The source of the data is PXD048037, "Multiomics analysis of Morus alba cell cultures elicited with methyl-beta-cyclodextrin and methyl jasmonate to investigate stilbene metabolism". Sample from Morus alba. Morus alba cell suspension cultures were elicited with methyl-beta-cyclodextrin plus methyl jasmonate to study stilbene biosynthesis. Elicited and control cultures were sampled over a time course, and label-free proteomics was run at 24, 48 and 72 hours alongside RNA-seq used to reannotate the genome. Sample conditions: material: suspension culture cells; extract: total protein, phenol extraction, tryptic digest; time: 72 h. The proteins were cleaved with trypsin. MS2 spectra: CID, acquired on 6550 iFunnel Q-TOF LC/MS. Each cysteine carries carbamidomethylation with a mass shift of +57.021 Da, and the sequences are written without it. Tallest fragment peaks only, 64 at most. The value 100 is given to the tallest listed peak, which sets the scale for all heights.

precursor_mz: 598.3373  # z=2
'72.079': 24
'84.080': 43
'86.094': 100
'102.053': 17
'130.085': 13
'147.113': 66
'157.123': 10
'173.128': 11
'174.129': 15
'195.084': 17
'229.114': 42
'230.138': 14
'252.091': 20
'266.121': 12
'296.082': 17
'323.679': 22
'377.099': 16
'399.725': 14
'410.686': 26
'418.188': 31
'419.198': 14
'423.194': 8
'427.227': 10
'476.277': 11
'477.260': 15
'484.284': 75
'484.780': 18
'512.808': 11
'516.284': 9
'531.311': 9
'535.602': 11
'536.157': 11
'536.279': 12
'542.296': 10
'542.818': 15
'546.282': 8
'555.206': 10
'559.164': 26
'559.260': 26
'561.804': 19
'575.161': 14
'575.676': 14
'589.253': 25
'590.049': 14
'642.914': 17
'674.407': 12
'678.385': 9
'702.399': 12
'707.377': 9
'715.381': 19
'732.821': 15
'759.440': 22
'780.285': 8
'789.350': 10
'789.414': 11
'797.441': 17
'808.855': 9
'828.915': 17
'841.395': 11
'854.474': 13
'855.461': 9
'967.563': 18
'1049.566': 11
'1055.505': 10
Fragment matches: {"y1": 147.113, "y4": 476.277, "y7": 797.441, "y8": 854.474, "y9": 967.563, "y9^2+": 484.284, "b5": 536.279, "b10": 1049.566, "y1-17": 130.085, "b7-18": 702.399, "b10-18^2+": 516.284, "immonium K-17": 84.080, "immonium L/I": 86.094}
Assignment: LDLGHALSLEK (99%)
Molecular formula: C53H90N14O17 | Mass error: -0.7 ppm | Bond coverage: 6 of 10 | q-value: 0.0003 | Measured neutral mass: 1194.660 Da | Order not fixed by the main ion series: L1-D2, A6-L7, S8-E10